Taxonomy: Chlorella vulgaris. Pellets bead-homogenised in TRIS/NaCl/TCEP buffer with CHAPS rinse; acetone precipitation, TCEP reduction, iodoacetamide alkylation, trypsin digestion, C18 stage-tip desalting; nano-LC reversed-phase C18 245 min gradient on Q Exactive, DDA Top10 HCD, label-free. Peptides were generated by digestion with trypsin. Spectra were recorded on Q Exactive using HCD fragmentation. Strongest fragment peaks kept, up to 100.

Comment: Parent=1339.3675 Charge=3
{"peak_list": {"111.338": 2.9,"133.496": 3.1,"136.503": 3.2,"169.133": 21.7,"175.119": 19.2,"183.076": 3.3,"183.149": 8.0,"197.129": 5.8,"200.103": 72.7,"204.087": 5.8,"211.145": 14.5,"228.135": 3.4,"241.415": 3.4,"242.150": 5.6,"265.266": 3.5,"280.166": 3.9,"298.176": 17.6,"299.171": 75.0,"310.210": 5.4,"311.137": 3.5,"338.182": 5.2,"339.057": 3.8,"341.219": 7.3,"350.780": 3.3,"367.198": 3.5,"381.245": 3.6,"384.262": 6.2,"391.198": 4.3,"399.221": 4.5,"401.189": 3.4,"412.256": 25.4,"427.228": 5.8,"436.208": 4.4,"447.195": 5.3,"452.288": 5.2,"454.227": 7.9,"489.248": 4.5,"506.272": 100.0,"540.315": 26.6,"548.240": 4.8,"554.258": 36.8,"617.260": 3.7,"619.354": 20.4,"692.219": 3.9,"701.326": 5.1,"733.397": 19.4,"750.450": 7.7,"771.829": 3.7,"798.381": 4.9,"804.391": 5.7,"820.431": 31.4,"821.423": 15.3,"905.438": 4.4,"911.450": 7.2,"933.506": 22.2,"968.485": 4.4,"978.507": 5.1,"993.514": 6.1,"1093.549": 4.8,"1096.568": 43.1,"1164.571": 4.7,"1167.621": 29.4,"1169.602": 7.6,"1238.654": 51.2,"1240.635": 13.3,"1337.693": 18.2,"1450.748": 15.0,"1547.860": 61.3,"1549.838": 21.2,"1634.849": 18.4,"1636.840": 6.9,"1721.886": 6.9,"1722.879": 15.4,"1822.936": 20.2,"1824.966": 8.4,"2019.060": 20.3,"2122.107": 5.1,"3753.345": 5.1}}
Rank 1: AQVIQPINNDPFIGM(+15.99)LETPVTSSPLVAAYLSNLPAYR (almost certain, 99%)
Mods: oxidation on M15 | Calculated monoisotopic mass: 4015.0765 Da | Precursor mass error: +1.0 ppm | Species: Chlorella vulgaris
Ions assigned: 169.133 = internal-PV-CO, 175.119 = y_1, 183.076 = b_2-NH3, 183.149 = internal-PI-CO, 197.129 = internal-PV, 200.103 = b_2, 211.145 = internal-PI, 228.135 = internal-QV, 242.150 = internal-IQ, 280.166 = internal-TPV-H2O, 298.176 = internal-TPV, 299.171 = b_3, 310.210 = internal-PLV, 338.182 = y_2, 341.219 = internal-QVI, 367.198 = y_6++, 384.262 = a_4, 399.221 = internal-TPVT, 412.256 = b_4, 452.288 = internal-IQPI, 489.248 = y_4-NH3, 506.272 = y_4, 540.315 = b_5, 554.258 = internal-PINND, 619.354 = y_5, 733.397 = y_6, 750.450 = b_7, 820.431 = y_7, 933.506 = y_8, 1093.549 = b_10, 1096.568 = y_9, 1167.621 = y_10, 1238.654 = y_11, 1337.693 = b_12, 1450.748 = b_13, 1547.860 = y_14, 2019.060 = y_19